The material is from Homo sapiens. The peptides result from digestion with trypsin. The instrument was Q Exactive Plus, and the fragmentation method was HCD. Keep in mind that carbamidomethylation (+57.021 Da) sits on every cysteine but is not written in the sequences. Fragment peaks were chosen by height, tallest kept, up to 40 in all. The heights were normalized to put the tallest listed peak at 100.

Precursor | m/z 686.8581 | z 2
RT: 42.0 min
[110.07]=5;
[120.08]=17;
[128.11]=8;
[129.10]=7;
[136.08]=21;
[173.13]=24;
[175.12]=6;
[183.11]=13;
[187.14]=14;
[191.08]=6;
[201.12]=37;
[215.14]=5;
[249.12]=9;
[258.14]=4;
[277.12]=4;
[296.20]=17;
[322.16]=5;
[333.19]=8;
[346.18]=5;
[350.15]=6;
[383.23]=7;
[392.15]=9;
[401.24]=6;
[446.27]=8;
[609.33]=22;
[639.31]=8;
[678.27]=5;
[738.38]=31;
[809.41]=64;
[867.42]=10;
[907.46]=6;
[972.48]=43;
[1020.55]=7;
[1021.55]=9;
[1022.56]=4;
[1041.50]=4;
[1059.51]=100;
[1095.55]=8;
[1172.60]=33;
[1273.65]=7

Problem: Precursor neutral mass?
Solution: (m/z − 1.00728) × 2 = 1371.702 Da.

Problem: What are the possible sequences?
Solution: VTISYAEYIASR
Assignment confidence: confident

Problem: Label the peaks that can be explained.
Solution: 136.08 is imm Y, 173.13 is a2+, 175.12 is y1+, 183.11 is b2-H2O+, 187.14 is int. TI-CO, 201.12 is b2+, 215.14 is int. TI, 296.20 is b3-H2O+, 333.19 is y3+, 383.23 is b4-H2O+, 401.24 is b4+, 446.27 is y4+, 609.33 is y5+, 738.38 is y6+, 809.41 is y7+, 972.48 is y8+, 1041.50 is y9-H2O+, 1059.51 is y9+, 1172.60 is y10+, 1273.65 is y11+

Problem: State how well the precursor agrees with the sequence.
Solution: The m/z should be 686.8590 in theory, so the error is -1.3 ppm.

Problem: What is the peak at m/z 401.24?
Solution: Peak at m/z 401.24, assigned b4+: the first 4 residues (VTIS), charge 1+.